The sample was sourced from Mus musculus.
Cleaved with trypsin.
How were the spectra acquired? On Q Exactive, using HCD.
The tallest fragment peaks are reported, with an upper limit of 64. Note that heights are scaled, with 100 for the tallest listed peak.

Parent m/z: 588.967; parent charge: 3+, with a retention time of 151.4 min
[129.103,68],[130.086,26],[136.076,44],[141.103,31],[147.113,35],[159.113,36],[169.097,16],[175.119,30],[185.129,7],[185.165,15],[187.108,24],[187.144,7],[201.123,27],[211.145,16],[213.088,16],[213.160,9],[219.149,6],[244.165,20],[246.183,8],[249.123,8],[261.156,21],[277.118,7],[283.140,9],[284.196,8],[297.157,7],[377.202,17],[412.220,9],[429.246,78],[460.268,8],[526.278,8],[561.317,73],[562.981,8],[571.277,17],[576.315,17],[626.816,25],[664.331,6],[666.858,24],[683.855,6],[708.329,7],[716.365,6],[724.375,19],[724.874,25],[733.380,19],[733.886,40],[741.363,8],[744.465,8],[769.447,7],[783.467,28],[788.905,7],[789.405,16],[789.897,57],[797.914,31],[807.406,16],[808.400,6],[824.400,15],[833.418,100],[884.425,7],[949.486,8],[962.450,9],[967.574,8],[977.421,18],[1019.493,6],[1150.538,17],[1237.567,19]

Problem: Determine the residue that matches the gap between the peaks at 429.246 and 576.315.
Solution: Measured gap 147.069 versus residue mass 147.068: a match to phenylalanine (F).

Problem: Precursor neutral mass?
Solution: It is 1763.879 Da, since (m/z − 1.00728) × 3 gives that value.

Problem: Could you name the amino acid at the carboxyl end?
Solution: Lysine [K].

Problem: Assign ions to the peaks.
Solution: 129.103 = y1-18, 130.086 = y1-17, 147.113 = y1, 159.113 = a2, 169.097 = b2-18, 187.108 = b2, 261.156 = y2, 283.140 = internal PAN, 412.220 = y4-17, 429.246 = y4, 576.315 = y5, 666.858 = y11^2, 724.375 = y12^2, 724.874 = y12^2 iso1, 789.897 = y13^2, 824.400 = y14-18^2, 833.418 = y14^2, 949.486 = y8

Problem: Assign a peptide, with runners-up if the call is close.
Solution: VSMDNRLMELFPANK [99%]

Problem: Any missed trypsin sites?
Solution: After R6; 1 in total.